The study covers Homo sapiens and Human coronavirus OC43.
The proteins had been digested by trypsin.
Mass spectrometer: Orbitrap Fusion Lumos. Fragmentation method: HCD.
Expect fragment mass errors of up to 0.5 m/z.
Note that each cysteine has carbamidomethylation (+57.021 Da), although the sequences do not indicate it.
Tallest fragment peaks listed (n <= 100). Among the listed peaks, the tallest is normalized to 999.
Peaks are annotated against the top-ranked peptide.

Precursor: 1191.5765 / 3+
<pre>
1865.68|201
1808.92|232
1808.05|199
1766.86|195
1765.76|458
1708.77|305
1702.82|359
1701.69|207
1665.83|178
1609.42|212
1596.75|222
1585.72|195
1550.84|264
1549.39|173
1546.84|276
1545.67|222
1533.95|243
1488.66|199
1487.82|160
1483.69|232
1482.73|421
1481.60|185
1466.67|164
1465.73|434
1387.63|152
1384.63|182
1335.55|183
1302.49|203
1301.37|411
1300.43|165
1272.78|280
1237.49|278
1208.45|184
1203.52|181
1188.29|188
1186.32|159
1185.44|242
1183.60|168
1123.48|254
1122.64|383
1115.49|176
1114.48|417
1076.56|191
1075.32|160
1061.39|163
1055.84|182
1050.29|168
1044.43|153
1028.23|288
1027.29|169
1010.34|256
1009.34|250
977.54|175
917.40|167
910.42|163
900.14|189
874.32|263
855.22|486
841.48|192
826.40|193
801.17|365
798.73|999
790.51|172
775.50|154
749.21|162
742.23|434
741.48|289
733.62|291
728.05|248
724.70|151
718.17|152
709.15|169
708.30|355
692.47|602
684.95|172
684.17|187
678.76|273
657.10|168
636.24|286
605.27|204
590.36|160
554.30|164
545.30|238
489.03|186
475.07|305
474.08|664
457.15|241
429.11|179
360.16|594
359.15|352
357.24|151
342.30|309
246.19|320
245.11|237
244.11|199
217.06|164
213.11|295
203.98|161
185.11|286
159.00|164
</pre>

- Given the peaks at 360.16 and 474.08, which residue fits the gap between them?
  The observed gap, 113.92, agrees with the residue mass of asparagine (N), 114.04.

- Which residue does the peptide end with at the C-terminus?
  K = lysine.

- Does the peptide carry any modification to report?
  Yes. What should be reported: oxidation on M26.

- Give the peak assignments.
  246.19 y(2) +VK, 359.15 y(3) +I, 545.30 y(4) +W, 708.30 y(5) +Y, 1114.48 y(9), 1387.63 y(12) +DSA, 1488.66 y(13) +T, 1545.67 y(14) +G, 1708.77 y(15) +Y, 1765.76 y(16) +G, 213.11 b(2) +DP, 360.16 b(3) +F, 474.08 b(4) +N, 718.17 b(6) +PF, 1061.39 b(9) +ELT, 692.47 b(12)^2 +NHA, 1482.73 b(13) +V, 742.23 b(13)^2, 798.73 b(14)^2 +L, 1808.05 b(16) +LV, 457.15 b(4)-NH3, 1044.43 b(9)-NH3, 185.11 a(2), 855.22 b(15)^2 or y(15)^2, 159.00 imm(W), 709.15 y(5) 13C, 1115.49 y(9) 13C, 1483.69 b(13) 13C, 1766.86 y(16) 13C, 1808.92 b(16) 13C

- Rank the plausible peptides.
  #1 DPFNPFELTNHAVLLVGYGTDSASGM[Oxidation]DYWIVK: 99%

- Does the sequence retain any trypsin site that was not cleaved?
  It has none.

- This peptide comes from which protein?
  Dipeptidyl peptidase 1 (CTSC, P53634, Homo sapiens), residues 395 to 426.

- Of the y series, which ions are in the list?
  y2, y3, y4, y5, y9, y12, y13, y14, y15 and y16.